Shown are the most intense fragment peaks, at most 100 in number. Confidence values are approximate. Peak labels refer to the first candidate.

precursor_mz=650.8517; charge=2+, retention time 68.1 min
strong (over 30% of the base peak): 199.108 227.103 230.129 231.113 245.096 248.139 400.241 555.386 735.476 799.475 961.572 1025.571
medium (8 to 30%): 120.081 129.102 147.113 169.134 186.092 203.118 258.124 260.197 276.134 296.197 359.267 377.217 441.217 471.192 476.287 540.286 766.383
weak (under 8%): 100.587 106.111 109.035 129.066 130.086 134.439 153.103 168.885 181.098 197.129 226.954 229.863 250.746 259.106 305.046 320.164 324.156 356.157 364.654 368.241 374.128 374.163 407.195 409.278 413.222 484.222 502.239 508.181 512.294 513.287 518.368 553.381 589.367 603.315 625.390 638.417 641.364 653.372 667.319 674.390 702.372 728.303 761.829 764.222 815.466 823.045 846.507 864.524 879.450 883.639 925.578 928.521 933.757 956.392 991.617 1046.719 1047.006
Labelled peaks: y1 147.113; y2 260.197; y3 359.267; y5 555.386; y7 799.475; y7++ 400.241; y8 928.521; y9 1025.571; y9++ 513.287; b2 276.134; y1-H2O 129.102; y1-NH3 130.086; y7-CH4SO 735.476; y7-CH4SO++ 368.241; y8-CH4SO 864.524; y9-CH4SO 961.572; b2-H2O 258.124; b2-NH3 259.106; b3-NH3 356.157; b4-H2O 484.222; b6-H2O 728.303; a2 248.139; int PVV 296.197; int PEP 324.156; int PM(+15.99)PV 441.217; int PEPM(+15.99) 471.192; int PM(+15.99)PVV 540.286; int PM(+15.99)PVVL 653.372; imm F 120.081
Possible peptides:
- QFPEPM(+15.99)PVVLK, 99%
PTMs: oxidation on M6 | Molecular formula: C61H97N13O16S | From protein: BPI fold-containing family B member 2 (BPIFB2, Q8N4F0) | Protein's organism: Homo sapiens

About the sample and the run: Material from Homo sapiens was analysed. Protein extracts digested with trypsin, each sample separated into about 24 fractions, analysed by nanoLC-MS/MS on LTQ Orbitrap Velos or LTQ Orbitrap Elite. Enzyme used for proteolysis: trypsin. Precursor fragmentation: HCD.